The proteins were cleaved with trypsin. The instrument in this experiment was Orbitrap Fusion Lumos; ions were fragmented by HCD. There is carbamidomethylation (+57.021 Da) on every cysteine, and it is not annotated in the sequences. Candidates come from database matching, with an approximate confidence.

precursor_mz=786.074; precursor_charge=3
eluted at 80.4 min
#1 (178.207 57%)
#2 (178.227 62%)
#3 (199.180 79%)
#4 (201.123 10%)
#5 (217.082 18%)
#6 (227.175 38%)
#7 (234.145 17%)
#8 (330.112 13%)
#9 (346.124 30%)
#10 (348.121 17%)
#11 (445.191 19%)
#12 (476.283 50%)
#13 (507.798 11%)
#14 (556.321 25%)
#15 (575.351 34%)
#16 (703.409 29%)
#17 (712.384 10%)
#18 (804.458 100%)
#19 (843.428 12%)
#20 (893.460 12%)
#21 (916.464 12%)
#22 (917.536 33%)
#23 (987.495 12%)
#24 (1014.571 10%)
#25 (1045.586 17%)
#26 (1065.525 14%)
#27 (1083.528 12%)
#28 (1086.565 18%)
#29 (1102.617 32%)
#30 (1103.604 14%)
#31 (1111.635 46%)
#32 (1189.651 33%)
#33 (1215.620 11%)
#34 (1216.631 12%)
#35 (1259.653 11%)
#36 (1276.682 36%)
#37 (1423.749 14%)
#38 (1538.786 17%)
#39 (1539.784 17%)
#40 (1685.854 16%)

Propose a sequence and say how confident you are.
LLSEEVFDFSSGQITQVK[+114.0429]SK
Confidence in the match: confident, 99%

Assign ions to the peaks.
199.180 [a2]; 201.123 [int. LS]; 217.082 [int. SE]; 227.175 [b2]; 234.145 [y2]; 346.124 [int. SEE]; 445.191 [int. SEEV]; 476.283 [y3]; 575.351 [y4]; 703.409 [y5]; 712.384 [y12++]; 804.458 [y6]; 843.428 [y14++]; 917.536 [y7]; 1045.586 [y8]; 1065.525 [y18++]; 1102.617 [y9]; 1189.651 [y10]; 1259.653 [y11-NH3]; 1276.682 [y11]; 1423.749 [y12]; 1538.786 [y13]; 1539.784 [y13 iso1]; 1685.854 [y14]

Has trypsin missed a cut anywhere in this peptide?
No missed sites.

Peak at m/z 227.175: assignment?
The signal at m/z 227.175 is annotated b2: the first 2 residues (LL), charge 1+.